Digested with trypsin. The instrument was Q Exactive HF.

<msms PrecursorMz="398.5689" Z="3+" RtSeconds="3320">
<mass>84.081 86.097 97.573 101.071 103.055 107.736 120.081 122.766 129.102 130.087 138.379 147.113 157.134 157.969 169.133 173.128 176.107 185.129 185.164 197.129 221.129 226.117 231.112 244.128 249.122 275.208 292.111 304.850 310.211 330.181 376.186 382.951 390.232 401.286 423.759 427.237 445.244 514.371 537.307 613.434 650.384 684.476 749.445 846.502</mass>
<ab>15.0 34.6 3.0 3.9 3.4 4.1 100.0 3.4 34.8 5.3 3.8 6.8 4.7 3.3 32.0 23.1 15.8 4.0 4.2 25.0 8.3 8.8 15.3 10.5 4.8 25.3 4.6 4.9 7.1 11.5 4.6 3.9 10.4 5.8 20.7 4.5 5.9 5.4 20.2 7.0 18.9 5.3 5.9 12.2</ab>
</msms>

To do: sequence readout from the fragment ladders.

Precursor at m/z 398.5689 and 3+, hence neutral mass 1192.685 Da.

y series | from C-terminus | start H2O + H+ (19.018):
y1 147.113: +128.095 = K
y2 275.208: +128.095 = K
y3 390.232: +115.024 = D
y4 537.307: +147.075 = F
y5 650.384: +113.077 = L/I
y6 749.445: +99.061 = V
y7 846.502: +97.057 = P
Delta (MH+ - last y): 347.19 = an open gap

b series, read from the N-terminus, starting from a proton (1.007):
b2 249.122: +248.115 = perhaps F + T (order unknown)
b4 445.244: +196.122 = perhaps P + V (order unknown)

The complement of y 846.502 lies 99.08 from b 249.122: V

Partial sequence: {248.115}VPVLFDKK. Any L could be I.

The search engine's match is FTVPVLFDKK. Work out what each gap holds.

- FT: calculated 248.116, observed 248.115
Total: 1192.686 Da calculated, 1192.685 Da from the precursor.

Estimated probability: 99%
Assignments: 120.081 -> immonium F, 129.102 -> y1-H2O, 86.097 -> immonium L/I, 169.133 -> internal-VP-CO, 275.208 -> y2, 197.129 -> internal-VP, 423.759 -> y7(2+), 537.307 -> y4, 650.384 -> y5, 231.112 -> b2-H2O, 84.081 -> immonium K-NH3, 846.502 -> y7, 330.181 -> b3-H2O, 244.128 -> internal-DK, 390.232 -> y3, 221.129 -> a2, 310.211 -> internal-PVL, 147.113 -> y1, 749.445 -> y6, 445.244 -> b4, 130.087 -> y1-NH3, 249.122 -> b2, 376.186 -> internal-LFD, 427.237 -> b4-H2O